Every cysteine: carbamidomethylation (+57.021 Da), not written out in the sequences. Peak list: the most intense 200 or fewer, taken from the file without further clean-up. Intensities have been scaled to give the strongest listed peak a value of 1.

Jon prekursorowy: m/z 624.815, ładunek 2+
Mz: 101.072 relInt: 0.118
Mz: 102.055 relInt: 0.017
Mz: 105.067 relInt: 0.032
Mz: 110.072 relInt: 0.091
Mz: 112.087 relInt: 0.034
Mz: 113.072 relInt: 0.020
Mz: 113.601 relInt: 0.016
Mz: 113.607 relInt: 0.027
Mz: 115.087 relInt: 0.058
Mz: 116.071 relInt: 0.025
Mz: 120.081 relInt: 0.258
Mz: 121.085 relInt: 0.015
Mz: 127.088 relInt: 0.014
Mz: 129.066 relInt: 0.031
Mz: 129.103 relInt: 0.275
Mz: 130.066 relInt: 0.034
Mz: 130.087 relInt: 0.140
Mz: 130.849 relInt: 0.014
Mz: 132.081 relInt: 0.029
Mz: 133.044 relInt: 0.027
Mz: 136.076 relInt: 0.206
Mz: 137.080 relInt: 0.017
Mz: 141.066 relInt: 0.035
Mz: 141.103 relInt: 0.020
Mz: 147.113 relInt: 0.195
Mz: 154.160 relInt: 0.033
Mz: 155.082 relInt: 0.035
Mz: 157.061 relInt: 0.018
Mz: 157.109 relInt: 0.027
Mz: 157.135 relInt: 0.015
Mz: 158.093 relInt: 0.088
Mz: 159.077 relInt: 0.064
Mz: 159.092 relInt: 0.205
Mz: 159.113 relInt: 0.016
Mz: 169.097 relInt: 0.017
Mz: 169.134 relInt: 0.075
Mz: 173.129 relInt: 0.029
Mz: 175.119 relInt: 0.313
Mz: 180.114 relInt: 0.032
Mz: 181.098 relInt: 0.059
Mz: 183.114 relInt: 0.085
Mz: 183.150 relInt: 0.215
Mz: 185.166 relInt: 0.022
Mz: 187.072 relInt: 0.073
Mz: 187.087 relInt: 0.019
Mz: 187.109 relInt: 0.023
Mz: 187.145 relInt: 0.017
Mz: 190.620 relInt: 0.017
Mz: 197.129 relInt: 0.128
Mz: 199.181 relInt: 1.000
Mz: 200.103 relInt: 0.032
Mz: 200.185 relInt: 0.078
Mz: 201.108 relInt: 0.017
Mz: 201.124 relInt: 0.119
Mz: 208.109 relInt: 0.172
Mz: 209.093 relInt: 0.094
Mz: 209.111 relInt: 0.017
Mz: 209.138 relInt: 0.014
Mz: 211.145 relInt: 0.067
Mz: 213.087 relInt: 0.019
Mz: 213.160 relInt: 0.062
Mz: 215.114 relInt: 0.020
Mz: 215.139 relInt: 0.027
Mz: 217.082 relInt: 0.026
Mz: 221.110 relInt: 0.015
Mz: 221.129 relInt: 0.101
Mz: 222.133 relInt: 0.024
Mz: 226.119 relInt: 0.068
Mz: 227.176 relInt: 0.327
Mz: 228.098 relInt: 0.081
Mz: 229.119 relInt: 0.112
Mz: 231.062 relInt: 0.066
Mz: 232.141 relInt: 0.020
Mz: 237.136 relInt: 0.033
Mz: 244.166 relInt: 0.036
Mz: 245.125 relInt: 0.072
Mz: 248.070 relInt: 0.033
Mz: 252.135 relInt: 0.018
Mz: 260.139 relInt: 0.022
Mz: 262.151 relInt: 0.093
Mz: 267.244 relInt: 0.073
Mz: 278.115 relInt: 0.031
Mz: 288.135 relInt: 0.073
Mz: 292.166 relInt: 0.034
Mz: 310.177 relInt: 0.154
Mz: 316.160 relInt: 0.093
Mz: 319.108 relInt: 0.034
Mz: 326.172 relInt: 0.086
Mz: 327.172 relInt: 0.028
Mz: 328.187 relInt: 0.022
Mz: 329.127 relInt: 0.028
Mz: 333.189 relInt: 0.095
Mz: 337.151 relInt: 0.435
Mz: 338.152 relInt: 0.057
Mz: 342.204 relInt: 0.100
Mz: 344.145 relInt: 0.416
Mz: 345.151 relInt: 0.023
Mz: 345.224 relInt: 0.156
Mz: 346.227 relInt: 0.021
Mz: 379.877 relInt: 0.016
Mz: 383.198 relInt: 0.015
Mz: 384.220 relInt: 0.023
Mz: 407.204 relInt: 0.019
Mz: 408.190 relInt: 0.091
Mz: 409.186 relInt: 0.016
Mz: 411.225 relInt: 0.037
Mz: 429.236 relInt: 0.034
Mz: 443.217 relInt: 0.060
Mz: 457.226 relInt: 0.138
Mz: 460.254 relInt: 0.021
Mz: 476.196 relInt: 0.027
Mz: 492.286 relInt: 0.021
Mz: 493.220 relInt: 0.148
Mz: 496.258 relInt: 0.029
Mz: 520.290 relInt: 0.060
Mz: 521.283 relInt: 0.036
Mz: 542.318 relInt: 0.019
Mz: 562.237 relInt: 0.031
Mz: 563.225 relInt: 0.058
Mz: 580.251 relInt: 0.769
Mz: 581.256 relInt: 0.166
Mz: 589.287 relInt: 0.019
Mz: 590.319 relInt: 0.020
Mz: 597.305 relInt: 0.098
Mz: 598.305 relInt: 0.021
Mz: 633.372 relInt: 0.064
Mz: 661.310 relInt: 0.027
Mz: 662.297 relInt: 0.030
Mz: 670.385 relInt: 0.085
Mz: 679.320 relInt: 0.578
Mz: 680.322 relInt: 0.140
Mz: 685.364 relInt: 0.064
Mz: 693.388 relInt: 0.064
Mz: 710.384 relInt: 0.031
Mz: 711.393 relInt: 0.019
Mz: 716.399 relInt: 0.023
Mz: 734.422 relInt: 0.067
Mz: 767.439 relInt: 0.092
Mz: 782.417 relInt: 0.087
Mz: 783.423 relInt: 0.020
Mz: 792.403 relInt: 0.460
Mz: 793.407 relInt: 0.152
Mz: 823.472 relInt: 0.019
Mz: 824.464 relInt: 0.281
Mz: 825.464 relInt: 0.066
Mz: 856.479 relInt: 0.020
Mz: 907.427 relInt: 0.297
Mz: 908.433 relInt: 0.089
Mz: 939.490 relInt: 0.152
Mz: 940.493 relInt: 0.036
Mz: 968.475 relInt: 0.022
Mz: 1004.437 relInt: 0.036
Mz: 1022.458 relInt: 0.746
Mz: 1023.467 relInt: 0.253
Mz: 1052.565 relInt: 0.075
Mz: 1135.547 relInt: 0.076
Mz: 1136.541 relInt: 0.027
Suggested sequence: LLDDLVSCASR (99%)
Molecular formula: C51H89N15O19S
Calculated mass: 1247.6180 Da
Share of listed intensity explained: 54%
Backbone bonds with an ion: 10 of 10
Measured neutral mass: 1247.615 Da
Marked peaks: 199.181 -> a2; 580.251 -> y5; 1022.458 -> y9; 679.320 -> y6; 792.403 -> y7; 344.145 -> internal LDD; 227.176 -> b2; 175.119 -> y1; 907.427 -> y8; 1023.467 -> y9 isotope; 581.256 -> y5 isotope; 793.407 -> y7 isotope; 493.220 -> y4; 680.322 -> y6 isotope; 457.226 -> b4; 201.124 -> internal LD-CO; 229.119 -> internal LD; 342.204 -> b3; 333.189 -> y3; 262.151 -> y2; 316.160 -> y3-NH3; 908.433 -> y8 isotope; 158.093 -> y1-NH3; 200.185 -> a2 isotope; 1135.547 -> y10; 245.125 -> y2-NH3; 231.062 -> internal DD; 159.077 -> internal AS; 213.160 -> internal LV; 443.217 -> internal DDLV; 563.225 -> y5-NH3; 141.066 -> internal AS-H2O; 112.087 -> immonium R-NH3; 319.108 -> internal SCA; 429.236 -> a4; 248.070 -> internal SC; 562.237 -> y5-H2O; 662.297 -> y6-NH3; 661.310 -> y6-H2O; 133.044 -> immonium C(cam); 157.109 -> y1-H2O; 476.196 -> y4-NH3; 1136.541 -> y10 isotope; 345.151 -> internal LDD isotope; 187.109 -> internal VS; 185.166 -> internal LV-CO; 328.187 -> internal DLV; 169.097 -> internal VS-H2O; 159.113 -> internal VS-CO
Apparently also in the isolation window: QPQAIITWYK (2+), giving 147.113 -> y1; 226.119 -> b2; 310.177 -> y2; 496.258 -> y3; 597.305 -> y4; 710.384 -> y5; 823.472 -> y6

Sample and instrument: Proteins were digested with trypsin. Spectra were recorded on Q Exactive using HCD fragmentation.